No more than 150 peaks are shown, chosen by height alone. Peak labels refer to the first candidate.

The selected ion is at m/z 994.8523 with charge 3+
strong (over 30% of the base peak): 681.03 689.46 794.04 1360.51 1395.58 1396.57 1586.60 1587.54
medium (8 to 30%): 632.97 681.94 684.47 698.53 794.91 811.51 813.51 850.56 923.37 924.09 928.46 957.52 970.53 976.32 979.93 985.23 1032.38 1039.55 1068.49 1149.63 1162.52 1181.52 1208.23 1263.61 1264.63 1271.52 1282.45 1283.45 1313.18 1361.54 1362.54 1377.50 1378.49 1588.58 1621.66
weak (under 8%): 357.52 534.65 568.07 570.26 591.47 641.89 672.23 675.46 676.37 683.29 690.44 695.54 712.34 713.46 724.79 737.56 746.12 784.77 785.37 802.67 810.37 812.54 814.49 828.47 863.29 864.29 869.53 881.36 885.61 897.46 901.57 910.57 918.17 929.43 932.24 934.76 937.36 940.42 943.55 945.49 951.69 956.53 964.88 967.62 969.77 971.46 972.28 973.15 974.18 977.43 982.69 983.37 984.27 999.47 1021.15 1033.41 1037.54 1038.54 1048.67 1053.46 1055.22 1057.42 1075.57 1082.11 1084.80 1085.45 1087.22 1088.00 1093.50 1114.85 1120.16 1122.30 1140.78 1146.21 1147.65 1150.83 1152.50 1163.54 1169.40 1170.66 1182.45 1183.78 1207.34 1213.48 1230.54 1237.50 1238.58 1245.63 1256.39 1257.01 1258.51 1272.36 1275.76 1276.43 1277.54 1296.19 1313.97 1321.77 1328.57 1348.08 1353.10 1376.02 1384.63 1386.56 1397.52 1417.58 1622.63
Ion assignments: 712.34 [y6], 813.51 [y7 +T], 928.46 [y8 +D], 999.47 [y9 +A], 1162.52 [y10 +Y], 1263.61 [y11 +T], 1360.51 [y12 +P], 681.03 [y12^2+], 1586.60 [y14 +PE], 794.04 [y14^2+], 850.56 [y15^2+ +L], 957.52 [y17^2+ +LT], 568.07 [b5], 683.29 [b6 +D], 940.42 [b8 +KE], 1068.49 [b9 +Q], 1181.52 [b10 +L], 1282.45 [b11 +T], 1395.58 [b12 +L], 698.53 [b12^2+], 1621.66 [b14 +PE], 811.51 [b14^2+], 1313.18 [b23^2+], 923.37 [b8-17], 1378.49 [b12-17], 1264.63 [y22^2+ or b11-18], 814.49 [y7 M+1], 929.43 [y8 M+1], 1182.45 [b10 M+1], 1283.45 [b11 M+1], 1396.57 [b12 M+1], 1587.54 [y14 M+1], 1622.63 [b14 M+1]
Assignment: IPEDIDKEQLTLPEPTYADTQNLPLK isolated at M+1, probability 90%
PTMs: none; Formula: C133H213N31O46; Share of listed intensity explained: 48%; Bonds covered: 15 of 25; Measured neutral mass: 2981.535 Da (M+1 peak)

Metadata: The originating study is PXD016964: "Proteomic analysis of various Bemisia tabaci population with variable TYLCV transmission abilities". The specimen is from Bemisia tabaci. Sample details: material: whole adult insects; medium: cotton seedlings. The proteins underwent trypsin digestion. The data come from LTQ Orbitrap Velos. Fragment tolerance: 0.5 m/z.